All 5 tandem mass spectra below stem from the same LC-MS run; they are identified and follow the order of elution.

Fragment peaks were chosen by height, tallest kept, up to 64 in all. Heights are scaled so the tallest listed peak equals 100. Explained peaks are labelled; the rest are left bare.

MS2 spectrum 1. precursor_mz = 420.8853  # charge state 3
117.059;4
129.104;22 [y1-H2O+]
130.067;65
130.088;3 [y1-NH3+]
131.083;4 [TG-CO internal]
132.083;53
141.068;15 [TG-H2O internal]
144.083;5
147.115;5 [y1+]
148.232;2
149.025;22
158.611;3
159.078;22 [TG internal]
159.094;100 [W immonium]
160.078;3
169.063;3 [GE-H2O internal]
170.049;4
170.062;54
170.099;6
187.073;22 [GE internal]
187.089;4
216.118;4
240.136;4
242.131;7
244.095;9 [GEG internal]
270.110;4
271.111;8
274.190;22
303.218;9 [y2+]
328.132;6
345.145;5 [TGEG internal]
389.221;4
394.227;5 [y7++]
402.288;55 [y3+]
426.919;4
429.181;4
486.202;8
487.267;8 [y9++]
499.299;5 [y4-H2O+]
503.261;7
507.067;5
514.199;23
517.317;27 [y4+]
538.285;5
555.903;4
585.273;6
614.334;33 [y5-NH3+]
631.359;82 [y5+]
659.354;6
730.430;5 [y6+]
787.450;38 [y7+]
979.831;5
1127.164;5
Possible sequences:
- WTGEGVNDVRK - confident
Modified residues: none | Chemical formula: C54H85N17O18 | Bond coverage: 8 of 10

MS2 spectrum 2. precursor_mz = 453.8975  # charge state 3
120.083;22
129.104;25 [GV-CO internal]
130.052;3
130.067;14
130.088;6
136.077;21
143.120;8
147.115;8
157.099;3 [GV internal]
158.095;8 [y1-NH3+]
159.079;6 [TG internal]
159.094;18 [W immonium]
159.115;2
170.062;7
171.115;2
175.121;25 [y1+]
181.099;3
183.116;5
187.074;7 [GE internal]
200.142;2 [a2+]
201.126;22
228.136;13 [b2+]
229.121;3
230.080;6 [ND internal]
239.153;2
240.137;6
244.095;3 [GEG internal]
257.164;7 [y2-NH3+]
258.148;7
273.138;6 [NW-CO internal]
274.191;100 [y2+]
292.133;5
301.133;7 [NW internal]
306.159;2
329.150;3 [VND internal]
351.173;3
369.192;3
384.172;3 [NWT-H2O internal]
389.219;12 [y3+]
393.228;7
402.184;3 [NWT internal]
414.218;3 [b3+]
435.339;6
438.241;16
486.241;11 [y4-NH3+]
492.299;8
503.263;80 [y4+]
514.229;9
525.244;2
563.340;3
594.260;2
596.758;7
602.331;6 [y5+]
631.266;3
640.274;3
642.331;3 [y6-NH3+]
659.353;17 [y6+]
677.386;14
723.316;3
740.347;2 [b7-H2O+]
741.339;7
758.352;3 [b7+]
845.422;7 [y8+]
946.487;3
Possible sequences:
- INWTGEGVNDVR - confident
Modified residues: none | Chemical formula: C58H90N18O20 | Bond coverage: 9 of 11

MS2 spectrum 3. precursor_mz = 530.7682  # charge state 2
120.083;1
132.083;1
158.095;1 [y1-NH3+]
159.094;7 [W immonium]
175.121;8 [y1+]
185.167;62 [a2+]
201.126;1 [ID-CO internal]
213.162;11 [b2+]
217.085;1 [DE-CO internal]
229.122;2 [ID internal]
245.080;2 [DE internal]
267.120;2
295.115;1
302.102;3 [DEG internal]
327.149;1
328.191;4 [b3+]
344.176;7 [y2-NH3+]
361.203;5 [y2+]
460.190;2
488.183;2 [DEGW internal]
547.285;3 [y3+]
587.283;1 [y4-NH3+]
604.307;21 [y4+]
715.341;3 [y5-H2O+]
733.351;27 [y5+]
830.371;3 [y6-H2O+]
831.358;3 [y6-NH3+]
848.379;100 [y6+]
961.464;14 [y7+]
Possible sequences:
- VIDEGWWR - confident
Modified residues: none | Chemical formula: C50H69N13O13 | Bond coverage: 7 of 7

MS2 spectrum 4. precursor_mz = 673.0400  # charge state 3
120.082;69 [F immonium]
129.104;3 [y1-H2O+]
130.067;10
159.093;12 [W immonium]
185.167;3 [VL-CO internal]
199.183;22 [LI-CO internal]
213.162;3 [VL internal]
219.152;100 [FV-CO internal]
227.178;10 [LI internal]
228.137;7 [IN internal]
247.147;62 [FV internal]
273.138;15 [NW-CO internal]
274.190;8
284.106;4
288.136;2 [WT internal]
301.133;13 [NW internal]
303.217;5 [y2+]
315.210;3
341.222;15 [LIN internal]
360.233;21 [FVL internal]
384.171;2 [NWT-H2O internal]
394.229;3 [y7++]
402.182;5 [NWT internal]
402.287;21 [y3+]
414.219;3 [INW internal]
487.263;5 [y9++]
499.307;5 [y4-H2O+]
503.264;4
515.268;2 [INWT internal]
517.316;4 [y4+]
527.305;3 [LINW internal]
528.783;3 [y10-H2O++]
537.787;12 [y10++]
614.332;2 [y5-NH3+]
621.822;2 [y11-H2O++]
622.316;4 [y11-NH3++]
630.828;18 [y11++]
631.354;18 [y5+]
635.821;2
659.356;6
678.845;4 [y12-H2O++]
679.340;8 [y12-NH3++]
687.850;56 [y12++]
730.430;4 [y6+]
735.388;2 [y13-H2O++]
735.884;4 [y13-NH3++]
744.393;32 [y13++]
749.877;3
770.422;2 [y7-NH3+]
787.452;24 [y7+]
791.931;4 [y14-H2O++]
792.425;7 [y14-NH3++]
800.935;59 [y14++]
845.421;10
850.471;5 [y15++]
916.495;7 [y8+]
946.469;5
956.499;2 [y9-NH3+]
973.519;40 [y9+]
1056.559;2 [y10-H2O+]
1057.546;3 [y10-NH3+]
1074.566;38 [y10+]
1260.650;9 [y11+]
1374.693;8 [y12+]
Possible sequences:
- (ac)-KFVLINWTGEGVNDVRK - confident
Modified residues: acetylation on the N-terminus | Chemical formula: C92H145N25O26 | Bond coverage: 14 of 16

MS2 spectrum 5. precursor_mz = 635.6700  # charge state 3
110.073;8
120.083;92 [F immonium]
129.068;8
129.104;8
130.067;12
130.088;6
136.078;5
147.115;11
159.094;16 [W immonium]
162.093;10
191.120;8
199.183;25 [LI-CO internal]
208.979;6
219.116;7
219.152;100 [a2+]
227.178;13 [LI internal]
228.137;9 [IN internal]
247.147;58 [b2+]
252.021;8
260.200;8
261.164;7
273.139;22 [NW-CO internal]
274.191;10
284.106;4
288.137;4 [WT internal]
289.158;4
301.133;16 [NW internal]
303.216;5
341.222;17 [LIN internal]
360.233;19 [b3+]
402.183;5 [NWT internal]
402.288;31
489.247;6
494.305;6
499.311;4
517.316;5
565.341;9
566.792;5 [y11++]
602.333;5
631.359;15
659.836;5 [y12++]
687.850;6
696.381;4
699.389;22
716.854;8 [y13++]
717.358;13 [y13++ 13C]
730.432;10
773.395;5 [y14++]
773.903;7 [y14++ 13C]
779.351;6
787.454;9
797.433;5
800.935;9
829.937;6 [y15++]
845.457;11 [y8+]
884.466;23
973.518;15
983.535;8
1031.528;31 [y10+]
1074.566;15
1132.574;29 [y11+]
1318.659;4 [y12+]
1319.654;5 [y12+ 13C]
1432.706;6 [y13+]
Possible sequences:
- FVLINWTGEGVN(deam)DVRKG - fairly confident
Modified residues: deamidation on N12 | Chemical formula: C86H133N23O26 | Bond coverage: 7 of 16

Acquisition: The biological source of the sample is Homo sapiens. The peptide ions were fragmented by HCD.